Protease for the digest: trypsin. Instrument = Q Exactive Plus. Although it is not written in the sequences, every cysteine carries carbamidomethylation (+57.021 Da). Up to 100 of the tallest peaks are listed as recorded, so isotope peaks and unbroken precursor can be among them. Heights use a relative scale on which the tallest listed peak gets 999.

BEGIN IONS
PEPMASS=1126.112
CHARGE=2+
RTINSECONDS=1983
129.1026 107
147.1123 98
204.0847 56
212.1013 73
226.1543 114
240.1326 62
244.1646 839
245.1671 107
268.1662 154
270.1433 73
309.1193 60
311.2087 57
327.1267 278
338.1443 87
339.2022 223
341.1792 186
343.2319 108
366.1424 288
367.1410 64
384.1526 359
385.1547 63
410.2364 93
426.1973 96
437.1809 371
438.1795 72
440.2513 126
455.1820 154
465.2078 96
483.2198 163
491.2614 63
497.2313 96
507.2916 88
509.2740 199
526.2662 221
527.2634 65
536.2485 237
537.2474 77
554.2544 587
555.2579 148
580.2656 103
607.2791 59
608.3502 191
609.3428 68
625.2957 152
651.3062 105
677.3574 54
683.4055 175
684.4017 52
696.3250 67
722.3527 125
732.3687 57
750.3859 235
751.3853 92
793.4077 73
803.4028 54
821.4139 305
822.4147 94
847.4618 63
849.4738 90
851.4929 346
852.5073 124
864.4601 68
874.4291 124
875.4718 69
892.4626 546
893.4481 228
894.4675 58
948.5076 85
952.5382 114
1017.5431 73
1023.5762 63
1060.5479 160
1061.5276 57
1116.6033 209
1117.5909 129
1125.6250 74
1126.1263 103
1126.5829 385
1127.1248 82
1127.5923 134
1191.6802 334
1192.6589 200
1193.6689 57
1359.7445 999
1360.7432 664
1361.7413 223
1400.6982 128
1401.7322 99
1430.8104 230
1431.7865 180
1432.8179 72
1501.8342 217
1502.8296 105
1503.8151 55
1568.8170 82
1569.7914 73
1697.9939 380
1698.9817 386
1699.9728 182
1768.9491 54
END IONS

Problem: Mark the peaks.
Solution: 147.1123: y1 | 244.1646: y2 | 343.2319: y3 | 683.4055: y7 | 851.4929: y9 | 952.5382: y10 | 1023.5762: y11 | 1191.6802: y13 | 1359.7445: y15 | 1430.8104: y16 | 1501.8342: y17 | 849.4738: y19^2 | 212.1013: b3 | 384.1526: b5 | 483.2198: b6 | 554.2544: b7 | 651.3062: b8 | 750.3859: b9 | 821.4139: b10 | 892.4626: b11 | 1060.5479: b13 | 1400.6982: b17 | 1568.8170: b19 | 129.1026: y1-18 | 226.1543: y2-18 | 366.1424: b5-18 | 465.2078: b6-18 | 536.2485: b7-18 | 732.3687: b9-18 | 803.4028: b10-18 | 874.4291: b11-18 | 1117.5909: precursor-17^2 | 240.1326: AAP internal | 268.1662: VAP internal | 270.1433: ATP internal | 327.1267: PGGD internal | 339.2022: APVA internal | 341.1792: PAAT internal | 426.1973: PGGDV internal | 440.2513: PTAAV internal | 497.2313: PGGDVA internal | 507.2916: PVAAPA internal | 245.1671: y2 13C | 385.1547: b5 13C | 537.2474: b7-18 13C | 555.2579: b7 13C | 751.3853: b9 13C | 822.4147: b10 13C | 1360.7432: y15 13C | 1361.7413: y15 13C2 | 1502.8296: y17 13C

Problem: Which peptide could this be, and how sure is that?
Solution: GPGGDVAPVAAPAPAATPAPTAAVPK
Posterior probability: 0.95
Alternative assignments: none

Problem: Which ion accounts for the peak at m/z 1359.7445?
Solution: m/z 1359.7445 is identified as y15, representing the last 15 residues (PAPAATPAPTAAVPK), charge 1+.

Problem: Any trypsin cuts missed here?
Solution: No site was missed.

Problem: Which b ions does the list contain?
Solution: b3, b5, b6, b7, b8, b9, b10, b11, b13, b17 and b19.